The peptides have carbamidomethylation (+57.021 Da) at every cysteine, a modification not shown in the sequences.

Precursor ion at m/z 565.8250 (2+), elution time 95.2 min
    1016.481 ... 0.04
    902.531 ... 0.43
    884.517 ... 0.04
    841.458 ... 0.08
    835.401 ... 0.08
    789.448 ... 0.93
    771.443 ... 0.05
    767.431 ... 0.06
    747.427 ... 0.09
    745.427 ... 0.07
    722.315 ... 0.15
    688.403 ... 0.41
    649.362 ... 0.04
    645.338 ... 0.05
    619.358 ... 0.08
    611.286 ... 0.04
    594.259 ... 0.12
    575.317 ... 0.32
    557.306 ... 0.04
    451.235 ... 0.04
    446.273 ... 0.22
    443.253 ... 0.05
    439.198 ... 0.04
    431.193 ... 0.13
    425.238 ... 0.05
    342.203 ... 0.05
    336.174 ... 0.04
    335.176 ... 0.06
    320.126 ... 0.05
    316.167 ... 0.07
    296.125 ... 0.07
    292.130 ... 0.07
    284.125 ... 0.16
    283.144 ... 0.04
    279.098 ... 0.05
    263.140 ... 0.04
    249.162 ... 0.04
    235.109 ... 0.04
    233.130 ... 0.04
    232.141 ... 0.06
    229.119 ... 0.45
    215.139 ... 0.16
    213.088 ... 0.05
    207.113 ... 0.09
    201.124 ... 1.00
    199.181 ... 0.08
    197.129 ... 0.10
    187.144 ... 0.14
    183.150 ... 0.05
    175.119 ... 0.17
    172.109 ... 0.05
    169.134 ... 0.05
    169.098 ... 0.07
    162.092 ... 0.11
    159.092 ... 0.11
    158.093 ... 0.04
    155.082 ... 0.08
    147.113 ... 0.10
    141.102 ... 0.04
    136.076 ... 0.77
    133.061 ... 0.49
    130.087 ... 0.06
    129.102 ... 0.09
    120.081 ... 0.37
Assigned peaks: 201.124 is a(2) | 789.448 is y(7) | 229.119 is b(2) | 902.531 is y(8) | 688.403 is y(6) | 575.317 is y(5) | 446.273 is y(4) | 175.119 is y(1) | 215.139 is int. IT | 187.144 is int. IT-CO | 197.129 is int. IT-H2O | 232.141 is y(2) | 425.238 is b(4)-H2O | 342.203 is b(3) | 771.443 is y(7)-H2O | 443.253 is b(4) | 158.093 is y(1)-NH3 | 884.517 is y(8)-H2O
Candidate: DIITLETLGR [very high, 99%]
Mods: none; Formula: C49H87N13O17; Share of listed intensity explained: 51%; Bonds covered: 7 of 9; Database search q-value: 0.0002

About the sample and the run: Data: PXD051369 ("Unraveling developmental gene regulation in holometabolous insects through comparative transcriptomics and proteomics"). The biological source of the sample is Bombyx mori. The sample: material: whole animal; time: pupa, day 3 post-pupation; stage: pupa. Proteins were digested with trypsin. Fragment spectra were generated by HCD and measured on Orbitrap Exploris 480.